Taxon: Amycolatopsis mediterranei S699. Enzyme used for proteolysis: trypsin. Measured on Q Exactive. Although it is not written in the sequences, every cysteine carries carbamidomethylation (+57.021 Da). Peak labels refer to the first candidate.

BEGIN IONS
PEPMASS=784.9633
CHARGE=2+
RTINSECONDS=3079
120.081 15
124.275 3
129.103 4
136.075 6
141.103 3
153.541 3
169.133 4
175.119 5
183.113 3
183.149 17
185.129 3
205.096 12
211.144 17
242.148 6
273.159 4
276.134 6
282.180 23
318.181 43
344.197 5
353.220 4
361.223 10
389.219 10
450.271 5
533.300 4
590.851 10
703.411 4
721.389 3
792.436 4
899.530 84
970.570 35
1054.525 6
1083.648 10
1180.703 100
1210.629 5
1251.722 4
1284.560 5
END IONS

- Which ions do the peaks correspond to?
  175.119: y1 +R | 533.300: y5 | 703.411: y7 +AV | 899.530: y9 +PV | 450.271: y9^2+ | 970.570: y10 +A | 1083.648: y11 +I | 1180.703: y12 +P | 590.851: y12^2+ | 205.096: b2 +FG | 318.181: b3 +L | 389.219: b4 +A | 361.223: a4 | 183.149: int PI-CO | 185.129: int LA | 211.144: int PI | 242.148: int GLA | 282.180: int LAP | 353.220: int APIA | 120.081: Imm-F

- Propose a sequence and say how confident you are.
  - FGLAPIAPVAVVTTGR	99%

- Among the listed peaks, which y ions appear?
  y1, y5, y7, y9, y10, y11 and y12.

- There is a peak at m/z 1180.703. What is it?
  The ion y12 accounts for m/z 1180.703: the last 12 residues (PIAPVAVVTTGR), charge 1+.

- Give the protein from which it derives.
  5-amino-6-(5-phosphoribosylamino)uracil reductase (RAM_39230, A0A9R0P4S5), residues 98 to 113.

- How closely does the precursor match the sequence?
  The calculated m/z is 784.9616, so the error is +2.2 ppm.